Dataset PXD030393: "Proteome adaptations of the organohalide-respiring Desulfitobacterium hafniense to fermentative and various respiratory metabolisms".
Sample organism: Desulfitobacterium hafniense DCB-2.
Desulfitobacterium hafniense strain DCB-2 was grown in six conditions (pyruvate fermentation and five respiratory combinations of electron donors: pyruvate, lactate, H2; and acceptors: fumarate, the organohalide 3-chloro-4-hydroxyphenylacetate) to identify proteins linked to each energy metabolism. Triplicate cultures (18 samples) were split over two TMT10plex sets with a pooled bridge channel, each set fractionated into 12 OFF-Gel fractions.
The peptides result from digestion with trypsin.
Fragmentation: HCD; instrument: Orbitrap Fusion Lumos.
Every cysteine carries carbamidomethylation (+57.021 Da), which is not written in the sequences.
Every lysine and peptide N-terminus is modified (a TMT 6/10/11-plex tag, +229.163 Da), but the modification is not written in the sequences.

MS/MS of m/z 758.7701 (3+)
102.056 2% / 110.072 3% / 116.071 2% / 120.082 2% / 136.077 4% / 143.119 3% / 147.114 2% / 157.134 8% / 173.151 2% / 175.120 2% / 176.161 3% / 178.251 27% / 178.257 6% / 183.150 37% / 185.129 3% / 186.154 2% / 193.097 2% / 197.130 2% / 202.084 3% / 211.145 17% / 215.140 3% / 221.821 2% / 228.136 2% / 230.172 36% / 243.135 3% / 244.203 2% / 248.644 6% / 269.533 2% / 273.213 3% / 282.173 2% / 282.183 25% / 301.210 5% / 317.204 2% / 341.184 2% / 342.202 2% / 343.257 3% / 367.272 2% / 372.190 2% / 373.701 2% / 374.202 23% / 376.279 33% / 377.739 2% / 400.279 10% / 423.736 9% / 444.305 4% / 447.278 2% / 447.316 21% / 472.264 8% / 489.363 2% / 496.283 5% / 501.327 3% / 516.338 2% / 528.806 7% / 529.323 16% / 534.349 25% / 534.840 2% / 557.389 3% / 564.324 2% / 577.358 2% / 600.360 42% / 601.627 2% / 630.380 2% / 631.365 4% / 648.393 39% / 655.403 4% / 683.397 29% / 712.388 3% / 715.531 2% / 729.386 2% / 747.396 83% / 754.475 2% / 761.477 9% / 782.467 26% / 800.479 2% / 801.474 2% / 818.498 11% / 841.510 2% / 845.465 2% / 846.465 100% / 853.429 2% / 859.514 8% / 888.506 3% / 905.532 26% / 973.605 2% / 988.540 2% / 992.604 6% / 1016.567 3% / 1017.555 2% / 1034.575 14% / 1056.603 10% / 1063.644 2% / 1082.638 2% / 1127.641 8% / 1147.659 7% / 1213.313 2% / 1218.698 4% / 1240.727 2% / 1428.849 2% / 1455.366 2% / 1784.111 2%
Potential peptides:
- AVEAM[+15.9949]VPIAIESGINSAK (0.99)
Mods: oxidation on M5
Molecular formula: C94[13C]8H174N22[15N]2O31S
Calculated mass: 2273.2707 Da
Precursor mass error: +7.8 ppm
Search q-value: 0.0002
Protein match: Uroporphyrinogen decarboxylase (URO-D) domain-containing protein (Dhaf_1604, B8FPC8)
Neutral mass: 2273.288 Da
Fragment ions:
mz,ion
376.28,y1
447.32,y2
534.35,y3
648.39,y4
761.48,y5
818.50,y6
905.53,y7
1034.58,y8
1147.66,y9
1218.70,y10
301.21,b1
400.28,b2
529.32,b3
600.36,b4
747.40,b5
846.47,b6
1056.60,b8
1127.64,b9
1240.73,b10
516.34,y3-H2O
630.38,y4-H2O
631.37,y4-NH3
801.47,y6-NH3
888.51,y7-NH3
1016.57,y8-H2O
1017.56,y8-NH3
683.40,b5-CH4SO
729.39,b5-H2O
782.47,b6-CH4SO
992.60,b8-CH4SO
1063.64,b9-CH4SO
273.21,a1
501.33,a3
157.13,IA-CO internal
183.15,PI-CO internal
185.13,IA internal
197.13,VP internal
202.08,NS internal
211.15,PI internal
215.14,IE-CO internal
228.14,IN internal
243.14,IE internal
282.18,PIA internal
372.19,SGIN internal
102.06,imm(E)
230.17,intact tag